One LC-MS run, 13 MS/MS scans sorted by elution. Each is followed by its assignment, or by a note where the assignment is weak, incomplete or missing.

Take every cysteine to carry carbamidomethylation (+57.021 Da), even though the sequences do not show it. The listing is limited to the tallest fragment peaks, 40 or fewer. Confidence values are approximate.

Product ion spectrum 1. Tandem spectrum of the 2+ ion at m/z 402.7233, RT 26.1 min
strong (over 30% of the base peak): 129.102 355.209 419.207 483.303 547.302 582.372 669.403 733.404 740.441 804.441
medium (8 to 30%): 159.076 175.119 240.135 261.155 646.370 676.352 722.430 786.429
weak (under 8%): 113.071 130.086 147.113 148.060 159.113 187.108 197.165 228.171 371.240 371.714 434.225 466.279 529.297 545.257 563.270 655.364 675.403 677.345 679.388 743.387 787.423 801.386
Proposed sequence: ASVKPM(+15.99)R - confident, 99%
Bonds covered: 5 of 6
Stretches of unproven order: P5-M6
Assignments:
  355.209 y3-CH4SO
  419.207 y3
  483.303 y4-CH4SO
  547.302 y4
  804.441 precursor
  669.403 y6-CH4SO
  582.372 y5-CH4SO
  733.404 y6
  646.370 y5
  159.076 b2
  175.119 y1
  240.135 b3-H2O

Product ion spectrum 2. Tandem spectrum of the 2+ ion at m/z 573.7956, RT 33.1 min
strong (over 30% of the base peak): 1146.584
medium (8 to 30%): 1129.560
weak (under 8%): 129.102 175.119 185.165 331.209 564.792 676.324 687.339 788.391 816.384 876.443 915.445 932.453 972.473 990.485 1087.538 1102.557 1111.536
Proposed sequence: RNTVSEEVGR - probable, 90%
Bonds covered: 7 of 9
Stretches of unproven order: T3-V4, S5-E6
Assignments:
  1146.584 precursor
  816.384 b7
  990.485 y9
  915.445 b8
  175.119 y1
  331.209 y3
  687.339 b6
  564.792 precursor-H2O++
  676.324 y6
  972.473 b9
  876.443 y8
  788.391 a7

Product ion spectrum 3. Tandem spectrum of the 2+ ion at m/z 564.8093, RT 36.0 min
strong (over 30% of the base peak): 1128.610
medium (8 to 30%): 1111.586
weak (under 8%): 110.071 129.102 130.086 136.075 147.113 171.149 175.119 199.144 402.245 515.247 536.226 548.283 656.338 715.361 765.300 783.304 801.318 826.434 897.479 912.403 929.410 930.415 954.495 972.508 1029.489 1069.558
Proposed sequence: RLEQEVAAGR - probable, 90%
Bonds covered: 5 of 9
Stretches of unproven order: L2-E5, V6-A7
Assignments:
  1128.610 precursor
  972.508 y9
  175.119 y1
  954.495 b9
  826.434 b7
  656.338 b5
  897.479 b8

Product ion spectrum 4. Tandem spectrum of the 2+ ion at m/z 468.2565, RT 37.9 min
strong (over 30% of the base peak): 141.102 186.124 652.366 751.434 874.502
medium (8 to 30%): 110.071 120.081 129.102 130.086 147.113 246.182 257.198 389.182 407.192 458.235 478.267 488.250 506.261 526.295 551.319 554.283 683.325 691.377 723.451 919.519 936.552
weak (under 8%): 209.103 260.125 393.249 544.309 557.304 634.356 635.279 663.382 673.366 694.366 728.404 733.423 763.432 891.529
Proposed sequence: GLAHVPEGR - probable, 90%
Bonds covered: 3 of 8
Stretches of unproven order: G1-A3, P6-R9
Assignments:
  110.071 Imm-H
  458.235 y4
  694.366 y6
  557.304 y5

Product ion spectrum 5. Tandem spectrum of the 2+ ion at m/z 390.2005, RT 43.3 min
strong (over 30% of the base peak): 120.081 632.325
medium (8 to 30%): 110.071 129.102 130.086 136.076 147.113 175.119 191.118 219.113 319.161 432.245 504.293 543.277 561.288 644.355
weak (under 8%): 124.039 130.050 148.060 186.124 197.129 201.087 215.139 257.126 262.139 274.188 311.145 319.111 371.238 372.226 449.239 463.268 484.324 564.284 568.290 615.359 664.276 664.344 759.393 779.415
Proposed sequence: FAELGDK - confident, 99%
Bonds covered: 6 of 6
Stretches of unproven order: none
Assignments:
  120.081 Imm-F
  632.325 y6
  561.288 y5
  129.102 y1-H2O
  191.118 a2
  432.245 y4
  319.161 y3
  147.113 y1
  543.277 y5-H2O
  219.113 b2
  130.086 y1-NH3
  262.139 y2
  201.087 int AE

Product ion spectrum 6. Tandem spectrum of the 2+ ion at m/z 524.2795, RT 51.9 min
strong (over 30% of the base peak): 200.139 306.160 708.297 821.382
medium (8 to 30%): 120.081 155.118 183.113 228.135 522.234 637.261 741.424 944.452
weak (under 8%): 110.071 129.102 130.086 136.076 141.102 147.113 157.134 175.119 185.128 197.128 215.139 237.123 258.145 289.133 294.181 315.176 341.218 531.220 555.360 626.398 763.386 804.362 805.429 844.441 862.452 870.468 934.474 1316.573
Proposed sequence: IEDAALLM(+15.99)R - likely, 65%
Assignments:
  741.424 y7-CH4SO
  175.119 y1
  215.139 a2
  870.468 y8-CH4SO
  805.429 y7
  626.398 y6-CH4SO
  934.474 y8
  555.360 y5-CH4SO

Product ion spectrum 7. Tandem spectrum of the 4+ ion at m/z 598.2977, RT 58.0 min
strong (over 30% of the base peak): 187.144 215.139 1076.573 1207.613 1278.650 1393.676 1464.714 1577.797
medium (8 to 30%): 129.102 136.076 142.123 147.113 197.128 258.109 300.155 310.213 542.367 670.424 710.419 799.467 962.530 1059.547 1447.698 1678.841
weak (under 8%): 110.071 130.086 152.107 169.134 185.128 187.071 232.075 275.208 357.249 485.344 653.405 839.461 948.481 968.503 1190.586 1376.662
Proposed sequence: ACELLIHQDVDQEELEAHLK - probable, 90%
Bonds covered: 5 of 19
Stretches of unproven order: A1-C2, E3-Q12, L15-L19
Assignments:
  710.419 y6
  129.102 y1-H2O
  147.113 y1
  839.461 y7
  232.075 b2
  110.071 Imm-H
  130.086 y1-NH3
  968.503 y8
Likely interfering peptide: LTIADAMNYEQGPIKK [z=3] - b2 215.139, y2 275.208, y4 485.344, y5 542.367, y6 670.424, y7 799.467, y8 962.530, y9 1076.573, y10 1207.613, y11 1278.650, y12 1393.676, y13 1464.714, y14 1577.797, y15 1678.841

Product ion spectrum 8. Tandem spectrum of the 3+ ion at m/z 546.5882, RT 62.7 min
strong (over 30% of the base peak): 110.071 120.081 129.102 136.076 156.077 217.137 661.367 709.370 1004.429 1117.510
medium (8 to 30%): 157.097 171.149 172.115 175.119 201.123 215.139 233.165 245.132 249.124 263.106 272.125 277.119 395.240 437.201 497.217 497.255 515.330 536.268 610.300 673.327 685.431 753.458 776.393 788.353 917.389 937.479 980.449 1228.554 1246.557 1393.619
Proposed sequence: MIFELSEDHVMMR - confident, 99%
Bonds covered: 10 of 12
Stretches of unproven order: M1-I2
Assignments:
  1004.429 y8
  217.137 a2
  1117.510 y9
  120.081 Imm-F
  110.071 Imm-H
  277.119 int FE
  673.327 y5
  201.123 int LS
  788.353 y6
  1246.557 y10
  249.124 int FE-CO
  917.389 y7
  1393.619 y11
  175.119 y1
  1228.554 y10-H2O
  437.201 y3
  536.268 y4
  245.132 b2

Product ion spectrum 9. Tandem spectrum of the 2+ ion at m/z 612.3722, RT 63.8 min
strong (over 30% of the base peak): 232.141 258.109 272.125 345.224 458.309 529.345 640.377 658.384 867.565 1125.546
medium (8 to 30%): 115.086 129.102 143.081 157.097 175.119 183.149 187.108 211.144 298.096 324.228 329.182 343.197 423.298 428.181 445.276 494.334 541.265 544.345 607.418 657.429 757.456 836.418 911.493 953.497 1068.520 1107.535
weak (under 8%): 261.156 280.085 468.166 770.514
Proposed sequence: AADVPIIVAINK - confident, 99%
Bonds covered: 8 of 11
Stretches of unproven order: A9-I10, N11-K12
Assignments:
  867.565 y8
  258.109 b3
  494.334 int PIIVA
  657.429 y6
  143.081 b2
  544.345 y5
  324.228 int PII
  445.276 y4
  423.298 int VPII
  129.102 y1-H2O
  607.418 int PIIVAI
  115.086 a2
  770.514 y7
  261.156 y2

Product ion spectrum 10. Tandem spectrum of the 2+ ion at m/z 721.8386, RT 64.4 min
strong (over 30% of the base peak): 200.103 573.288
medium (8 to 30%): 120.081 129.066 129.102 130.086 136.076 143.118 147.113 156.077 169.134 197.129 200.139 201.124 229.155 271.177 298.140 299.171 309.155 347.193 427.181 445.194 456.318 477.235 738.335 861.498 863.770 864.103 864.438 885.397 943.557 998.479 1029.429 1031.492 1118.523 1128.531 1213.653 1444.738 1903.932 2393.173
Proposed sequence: DSIELFVEDTM(+15.99)K - probable, 90%
Bonds covered: 4 of 11
Stretches of unproven order: D1-E4, V7-M11
Assignments:
  147.113 y1
  120.081 Imm-F
  129.102 y1-H2O
  298.140 b3-H2O
  885.397 y7
  427.181 b4-H2O
  998.479 y8
  130.086 y1-NH3
  738.335 y6
  445.194 b4

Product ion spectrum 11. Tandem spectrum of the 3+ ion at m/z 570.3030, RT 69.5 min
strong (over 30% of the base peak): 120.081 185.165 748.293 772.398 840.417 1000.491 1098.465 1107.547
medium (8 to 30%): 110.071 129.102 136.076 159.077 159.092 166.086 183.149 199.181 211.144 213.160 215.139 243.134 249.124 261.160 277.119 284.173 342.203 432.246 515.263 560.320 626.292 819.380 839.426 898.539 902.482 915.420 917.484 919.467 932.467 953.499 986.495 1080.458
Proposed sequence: VIEFISTFPDYLHK - confident, 99%
Bonds covered: 7 of 13
Stretches of unproven order: V1-I2, F4-I5, S6-T7, P9-D10, Y11-L12, H13-K14
Assignments:
  120.081 Imm-F
  772.398 y6
  185.165 a2
  1107.547 y9
  243.134 int IE
  249.124 int TF
  277.119 int EF
  919.467 y7
  213.160 b2
  261.160 int FI
  342.203 b3
  136.076 Imm-Y
  129.102 y1-H2O
  284.173 y2
  110.071 Imm-H
  215.139 int IE-CO
  560.320 y4
  626.292 int PDYLH

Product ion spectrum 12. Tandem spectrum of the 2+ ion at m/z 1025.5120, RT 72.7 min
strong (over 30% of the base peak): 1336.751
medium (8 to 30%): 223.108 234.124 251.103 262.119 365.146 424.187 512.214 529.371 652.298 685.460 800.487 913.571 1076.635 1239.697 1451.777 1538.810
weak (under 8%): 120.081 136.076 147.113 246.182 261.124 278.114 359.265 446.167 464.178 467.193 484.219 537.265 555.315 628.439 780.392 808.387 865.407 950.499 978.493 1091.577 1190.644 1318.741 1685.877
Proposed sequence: SYNFSDPYYIDGVGLLVK - confident, 99%
Bonds covered: 15 of 17
Stretches of unproven order: S1-Y2, G14-L15
Assignments:
  1336.751 y12
  685.460 y7
  223.108 a2
  1538.810 y14
  365.146 b3
  1076.635 y10
  913.571 y9
  800.487 y8
  529.371 y5
  1451.777 y13
  251.103 b2
  234.124 int NF-CO
  262.119 int NF
  1239.697 y11
  652.298 int PYYID
  424.187 int PYY
  512.214 b4
  484.219 a4
  136.076 Imm-Y
  1685.877 y15
  359.265 y3
  464.178 int NFSD
  261.124 int PY
  246.182 y2
  120.081 Imm-F
  278.114 int YN
  1318.741 y12-H2O
  147.113 y1
  628.439 y6

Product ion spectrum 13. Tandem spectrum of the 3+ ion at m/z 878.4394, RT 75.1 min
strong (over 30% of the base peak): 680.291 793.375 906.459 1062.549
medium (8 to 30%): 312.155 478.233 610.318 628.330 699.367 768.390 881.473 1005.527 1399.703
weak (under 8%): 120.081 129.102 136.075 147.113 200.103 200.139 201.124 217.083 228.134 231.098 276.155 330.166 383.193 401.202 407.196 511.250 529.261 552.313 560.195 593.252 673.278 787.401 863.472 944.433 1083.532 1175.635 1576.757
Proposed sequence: ESIAQVASISAGDDNIGVLISDAMEK - confident, 99%
Bonds covered: 17 of 25
Stretches of unproven order: E1-S2, S8-A11, G12-N15, S21-D22
Assignments:
  1062.549 y10
  906.459 y8
  793.375 y7
  680.291 y6
  478.233 y4
  1005.527 y9
  312.155 b3-H2O
  610.318 b6-H2O
  881.473 b9-H2O
  628.330 b6
  699.367 b7
  768.390 b8-H2O
  511.250 b5-H2O
  407.196 y3
  228.134 int QV
  529.261 b5
  276.155 y2
  129.102 y1-H2O
  1175.635 y11
  200.103 int AQ
  330.166 b3
  200.139 int QV-CO
  1576.757 y15
  383.193 b4-H2O
  147.113 y1
  217.083 b2
  401.202 b4
  201.124 int SI

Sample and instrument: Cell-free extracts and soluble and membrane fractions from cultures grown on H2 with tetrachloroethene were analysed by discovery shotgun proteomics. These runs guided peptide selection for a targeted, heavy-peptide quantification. Digestion: trypsin. Recorded on Orbitrap Exploris 480.